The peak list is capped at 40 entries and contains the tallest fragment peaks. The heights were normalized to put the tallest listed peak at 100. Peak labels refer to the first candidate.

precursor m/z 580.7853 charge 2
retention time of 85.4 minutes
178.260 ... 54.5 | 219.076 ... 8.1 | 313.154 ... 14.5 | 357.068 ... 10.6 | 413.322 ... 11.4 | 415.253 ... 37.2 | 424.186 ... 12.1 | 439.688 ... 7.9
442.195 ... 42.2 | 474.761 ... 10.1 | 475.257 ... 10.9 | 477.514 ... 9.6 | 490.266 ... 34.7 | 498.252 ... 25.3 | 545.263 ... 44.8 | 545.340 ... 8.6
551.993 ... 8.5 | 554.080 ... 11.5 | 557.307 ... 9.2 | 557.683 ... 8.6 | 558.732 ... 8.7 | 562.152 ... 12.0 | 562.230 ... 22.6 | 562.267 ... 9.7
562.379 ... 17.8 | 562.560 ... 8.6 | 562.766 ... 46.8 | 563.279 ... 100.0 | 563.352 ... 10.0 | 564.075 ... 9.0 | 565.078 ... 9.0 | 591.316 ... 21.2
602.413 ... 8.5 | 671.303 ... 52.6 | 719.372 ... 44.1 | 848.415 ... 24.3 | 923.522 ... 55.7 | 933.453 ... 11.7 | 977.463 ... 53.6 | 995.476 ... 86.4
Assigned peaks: 313.154 y2; 442.195 y3; 671.303 y5; 490.266 b4; 591.316 b5; 719.372 b6; 848.415 b7; 995.476 b8; 424.186 y3-H2O; 977.463 b8-H2O
Suggested sequence: VYNLTQEFF (near certain)
Theoretical neutral mass: 1159.5550 Da; Explained intensity: 39%; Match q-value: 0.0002; Protein: Spermine oxidase (SMOX, Q9NWM0); Taxon: Homo sapiens; Precursor neutral mass: 1159.556 Da; Residues the ladder does not order: V1-L4

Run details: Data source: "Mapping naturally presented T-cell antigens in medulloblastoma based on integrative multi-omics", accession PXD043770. The sample under study is from Homo sapiens. Conditions of this sample: material: brain tumor tissue; clinical group: medulloblastoma; extract: HLA class I immunoprecipitation (W6/32). The spectra come from peptides that were not subjected to protease digestion. The peptide ions were fragmented by CID; the mass spectrometer was Orbitrap Fusion Lumos.